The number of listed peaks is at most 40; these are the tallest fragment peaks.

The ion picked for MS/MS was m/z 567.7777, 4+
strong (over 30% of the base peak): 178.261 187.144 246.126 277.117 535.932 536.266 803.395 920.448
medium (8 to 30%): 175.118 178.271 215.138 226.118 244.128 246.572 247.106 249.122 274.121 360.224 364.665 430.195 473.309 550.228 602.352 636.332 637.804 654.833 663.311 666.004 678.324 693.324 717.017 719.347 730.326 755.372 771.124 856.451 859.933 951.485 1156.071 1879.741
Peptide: C[Propionamide]VFELPAENDKPHDVEINK
Posterior probability: 0.40
Peak labels: y2-NH3 = 244.13; a2 = 246.13; b2 = 274.12; y14+++ = 535.93; y14+++ 13C = 536.27; b4 = 550.23; y5 = 602.35; y11++ = 654.83; b5 = 663.31; y12++ = 719.35; y14++ = 803.40; y15++ = 859.93; y8 = 951.49

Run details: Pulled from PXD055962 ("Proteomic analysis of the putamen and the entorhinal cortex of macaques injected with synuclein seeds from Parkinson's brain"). Recorded for this sample: organism: Papio (baboon). Digestion protease: trypsin. Peptides were fragmented with HCD and the spectra were recorded on Orbitrap Fusion Lumos.